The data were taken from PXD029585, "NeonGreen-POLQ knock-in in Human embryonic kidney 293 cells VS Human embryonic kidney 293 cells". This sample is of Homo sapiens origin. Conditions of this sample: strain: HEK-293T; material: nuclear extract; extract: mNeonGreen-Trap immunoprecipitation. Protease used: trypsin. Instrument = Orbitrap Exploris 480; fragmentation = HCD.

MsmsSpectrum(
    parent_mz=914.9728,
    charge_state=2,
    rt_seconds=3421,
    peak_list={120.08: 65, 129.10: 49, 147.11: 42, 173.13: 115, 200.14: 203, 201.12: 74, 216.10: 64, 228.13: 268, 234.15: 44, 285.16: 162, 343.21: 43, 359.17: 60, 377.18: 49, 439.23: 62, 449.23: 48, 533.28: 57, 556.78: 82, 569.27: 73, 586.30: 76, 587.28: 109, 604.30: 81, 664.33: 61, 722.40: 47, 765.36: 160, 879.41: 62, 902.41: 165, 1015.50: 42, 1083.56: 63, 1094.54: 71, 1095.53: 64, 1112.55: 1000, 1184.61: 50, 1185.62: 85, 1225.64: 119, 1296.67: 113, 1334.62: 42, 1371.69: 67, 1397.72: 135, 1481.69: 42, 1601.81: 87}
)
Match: NLGFTAIPLHGQMSQSK [99%]
Modified residues: none | Chemical formula: C80H129N23O24S | Calculated mass: 1827.9302 Da | Cleavages seen: 12 of 16 | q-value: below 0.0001 | Taxon: Homo sapiens
Matched peaks:
mz,ion
120.08,imm. F
129.10,y1-H2O+
147.11,y1+
200.14,a2+
216.10,internal SQ
228.13,b2+
234.15,y2+
285.16,b3+
377.18,internal GFTA
449.23,y4+
533.28,internal PLHGQ
556.78,y10++
586.30,b6-H2O+
587.28,b6-NH3+
604.30,b6+
664.33,internal PLHGQM
765.36,y7+
902.41,y8+
1015.50,y9+
1094.54,y10-H2O+
1095.53,y10-NH3+
1112.55,y10+
1225.64,y11+
1296.67,y12+
1397.72,y13+
1601.81,y15+